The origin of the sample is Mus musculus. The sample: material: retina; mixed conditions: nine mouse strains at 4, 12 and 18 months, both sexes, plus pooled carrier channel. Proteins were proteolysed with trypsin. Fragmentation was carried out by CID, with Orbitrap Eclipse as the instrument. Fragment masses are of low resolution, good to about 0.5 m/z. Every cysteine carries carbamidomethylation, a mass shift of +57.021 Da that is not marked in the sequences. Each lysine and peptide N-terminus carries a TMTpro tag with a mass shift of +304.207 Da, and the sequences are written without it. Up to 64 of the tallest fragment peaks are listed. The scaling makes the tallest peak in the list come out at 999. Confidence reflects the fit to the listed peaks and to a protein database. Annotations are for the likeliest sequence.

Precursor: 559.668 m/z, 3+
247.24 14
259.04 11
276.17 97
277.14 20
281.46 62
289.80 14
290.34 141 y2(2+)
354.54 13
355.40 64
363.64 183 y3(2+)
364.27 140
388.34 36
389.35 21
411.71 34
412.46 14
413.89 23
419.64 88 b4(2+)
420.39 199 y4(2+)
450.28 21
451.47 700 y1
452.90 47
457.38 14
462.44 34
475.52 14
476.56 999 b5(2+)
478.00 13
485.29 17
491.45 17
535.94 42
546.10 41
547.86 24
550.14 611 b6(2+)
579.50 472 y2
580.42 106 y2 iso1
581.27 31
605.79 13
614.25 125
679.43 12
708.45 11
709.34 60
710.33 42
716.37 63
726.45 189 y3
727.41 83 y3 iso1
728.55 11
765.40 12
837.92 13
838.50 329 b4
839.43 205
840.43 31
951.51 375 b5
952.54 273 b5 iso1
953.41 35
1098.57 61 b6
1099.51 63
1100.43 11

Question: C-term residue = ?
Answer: Lysine (K)

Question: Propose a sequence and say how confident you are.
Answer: {"QIYEIFQK": "99%"}

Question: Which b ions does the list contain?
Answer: b4, b5 and b6.

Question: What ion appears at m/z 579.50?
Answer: You are looking at y2 at m/z 579.50, which corresponds to the last 2 residues (QK), charge 1+.

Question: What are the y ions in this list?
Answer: y1, y2, y3 and y4.

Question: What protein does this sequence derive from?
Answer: Eukaryotic initiation factor 4A-II (Eif4a2, P10630), residues 196 to 203.